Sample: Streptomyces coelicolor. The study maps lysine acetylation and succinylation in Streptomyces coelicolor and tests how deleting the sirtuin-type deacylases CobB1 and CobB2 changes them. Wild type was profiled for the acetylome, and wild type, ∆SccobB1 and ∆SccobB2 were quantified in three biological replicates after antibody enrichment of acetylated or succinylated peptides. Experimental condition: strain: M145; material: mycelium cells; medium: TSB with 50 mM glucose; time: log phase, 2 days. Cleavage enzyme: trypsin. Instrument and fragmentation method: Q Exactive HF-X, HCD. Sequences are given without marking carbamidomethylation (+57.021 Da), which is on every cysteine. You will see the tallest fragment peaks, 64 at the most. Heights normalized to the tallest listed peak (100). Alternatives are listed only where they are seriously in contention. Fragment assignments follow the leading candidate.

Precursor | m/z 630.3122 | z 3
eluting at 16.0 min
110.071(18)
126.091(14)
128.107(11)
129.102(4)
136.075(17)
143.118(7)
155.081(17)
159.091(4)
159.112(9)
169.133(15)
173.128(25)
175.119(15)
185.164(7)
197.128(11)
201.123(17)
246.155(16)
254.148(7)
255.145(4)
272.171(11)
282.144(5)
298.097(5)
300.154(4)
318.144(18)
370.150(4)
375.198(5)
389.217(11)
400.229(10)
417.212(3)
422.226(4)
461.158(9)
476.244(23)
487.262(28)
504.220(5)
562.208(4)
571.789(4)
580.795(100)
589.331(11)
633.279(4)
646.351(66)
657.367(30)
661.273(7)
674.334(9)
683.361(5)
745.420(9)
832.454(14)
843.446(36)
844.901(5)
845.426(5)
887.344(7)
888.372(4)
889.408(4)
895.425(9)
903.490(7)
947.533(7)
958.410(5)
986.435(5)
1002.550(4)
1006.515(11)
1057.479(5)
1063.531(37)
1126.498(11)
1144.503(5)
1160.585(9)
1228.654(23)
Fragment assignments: 110.071 [Imm-H], 136.075 [Imm-Y], 173.128 [a2], 175.119 [y1], 201.123 [b2], 246.155 [y2], 282.144 [int EVA-18], 300.154 [int EVA], 375.198 [y3], 461.158 [int YCH], 476.244 [y4], 562.208 [int TYCH], 589.331 [y5], 633.279 [a5], 646.351 [y6], 661.273 [b5], 683.361 [y13^2+], 745.420 [y7], 832.454 [y8], 844.901 [y15^2+], 895.425 [y16^2+], 903.490 [y9], 986.435 [b8], 1002.550 [y10], 1057.479 [b9], 1126.498 [b10-18], 1144.503 [b10], 1228.654 [y12]
Putative peptide: VTYCHPEVASVGLTEAR
P(correct): 99%
Modified residues: only the fixed ones; Chemical formula: C81H129N23O27S; Calculated monoisotopic mass: 1887.9149 Da; Precursor error: -0.1 ppm; Backbone bonds with an ion: 14 of 16; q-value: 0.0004; From protein: Dihydrolipoyl dehydrogenase (pdhL, Q9S2Q6); Protein positions: 368-384; Precursor neutral mass: 1887.915 Da; Order taken from the database: Y3-C4, P6-E7